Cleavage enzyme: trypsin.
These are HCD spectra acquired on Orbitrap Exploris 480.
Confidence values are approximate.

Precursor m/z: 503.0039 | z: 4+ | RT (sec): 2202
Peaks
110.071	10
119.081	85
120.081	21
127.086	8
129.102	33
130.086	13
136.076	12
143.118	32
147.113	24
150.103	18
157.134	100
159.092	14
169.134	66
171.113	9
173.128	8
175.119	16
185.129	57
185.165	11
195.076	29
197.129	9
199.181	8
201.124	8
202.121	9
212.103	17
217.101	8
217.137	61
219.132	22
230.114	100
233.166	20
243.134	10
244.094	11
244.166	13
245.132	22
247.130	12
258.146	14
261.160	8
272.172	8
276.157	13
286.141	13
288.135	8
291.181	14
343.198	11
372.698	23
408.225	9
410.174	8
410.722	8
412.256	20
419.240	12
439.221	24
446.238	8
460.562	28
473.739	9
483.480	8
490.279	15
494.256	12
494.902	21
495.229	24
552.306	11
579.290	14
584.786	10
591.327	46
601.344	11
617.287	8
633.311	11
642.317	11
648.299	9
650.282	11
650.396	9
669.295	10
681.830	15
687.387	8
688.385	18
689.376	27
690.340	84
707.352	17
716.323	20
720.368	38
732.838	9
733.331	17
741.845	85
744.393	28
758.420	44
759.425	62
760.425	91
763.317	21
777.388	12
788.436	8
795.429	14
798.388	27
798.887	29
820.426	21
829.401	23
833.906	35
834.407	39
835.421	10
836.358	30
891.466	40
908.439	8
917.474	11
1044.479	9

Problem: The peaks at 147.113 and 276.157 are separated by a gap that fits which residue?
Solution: The difference is 129.044, which corresponds to glutamate (E), residue mass 129.043.

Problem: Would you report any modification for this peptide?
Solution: No reportable modification.

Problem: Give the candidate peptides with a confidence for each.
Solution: TQIAICPNNHEVHIYEK
Reliability: 0.99

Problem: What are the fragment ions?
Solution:
* 230.114 = b2
* 741.845 = y12++
* 690.340 = y11++
* 834.407 = y14++ iso1
* 833.906 = y14++
* 129.102 = y1-H2O
* 798.887 = y13++ iso1
* 460.562 = y11+++
* 798.388 = y13++
* 439.221 = y3
* 147.113 = y1
* 494.902 = y12+++
* 212.103 = b2-H2O
* 733.331 = y12-NH3++
* 681.830 = y11-NH3++
* 258.146 = y2-H2O
* 276.157 = y2
* 130.086 = y1-NH3
* 136.076 = Y immonium
* 777.388 = b14-NH3++
* 552.306 = y4
* 917.474 = y7
* 343.198 = b3
* 584.786 = y9++
* 110.071 = H immonium
* 202.121 = a2
* 732.838 = y12-H2O++
* 788.436 = y6

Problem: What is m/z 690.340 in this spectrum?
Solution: m/z 690.340 represents y11++, namely the last 11 residues (PNNHEVHIYEK), charge 2+.

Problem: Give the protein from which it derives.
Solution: Actin-related protein 2/3 complex subunit 1B (Arpc1b, Q9WV32), residues 21 to 37; number of other genes with the same peptide: 1.